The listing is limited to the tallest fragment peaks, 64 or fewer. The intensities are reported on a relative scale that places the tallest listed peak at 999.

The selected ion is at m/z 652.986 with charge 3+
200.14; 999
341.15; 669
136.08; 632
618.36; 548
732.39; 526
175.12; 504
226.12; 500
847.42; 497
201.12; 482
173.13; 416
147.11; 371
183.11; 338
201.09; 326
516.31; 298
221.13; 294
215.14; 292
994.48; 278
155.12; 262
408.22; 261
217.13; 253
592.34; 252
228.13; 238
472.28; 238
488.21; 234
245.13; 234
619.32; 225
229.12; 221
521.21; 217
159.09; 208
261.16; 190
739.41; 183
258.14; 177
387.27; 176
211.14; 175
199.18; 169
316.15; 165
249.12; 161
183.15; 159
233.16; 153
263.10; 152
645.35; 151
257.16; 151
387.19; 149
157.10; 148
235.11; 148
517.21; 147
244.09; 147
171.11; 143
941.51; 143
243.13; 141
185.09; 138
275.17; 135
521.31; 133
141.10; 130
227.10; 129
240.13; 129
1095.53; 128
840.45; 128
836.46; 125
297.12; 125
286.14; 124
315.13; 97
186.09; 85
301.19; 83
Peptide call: NIPQDFFTFDSEEIVR
Est. probability: 99%
Modified residues: none
Chemical formula: C89H129N21O29
Theoretical neutral mass: 1955.9265 Da
Matched intensity: 31%
Neutral mass: 1955.936 Da
Order not shown by the fragments: N1-I2, P3-F7, I14-V15
Annotation:
- y1+, 175.12
- y3+, 387.27
- y4+, 516.31
- y5+, 645.35
- y6+, 732.39
- y7+, 847.42
- y8+, 994.48
- y9+, 1095.53
- b2+, 228.13
- y2-NH3+, 257.16
- a2+, 200.14
- int(PQD), 341.15
- int(PQDF), 488.21

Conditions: The digestion used trypsin. Measured on Q Exactive (HCD).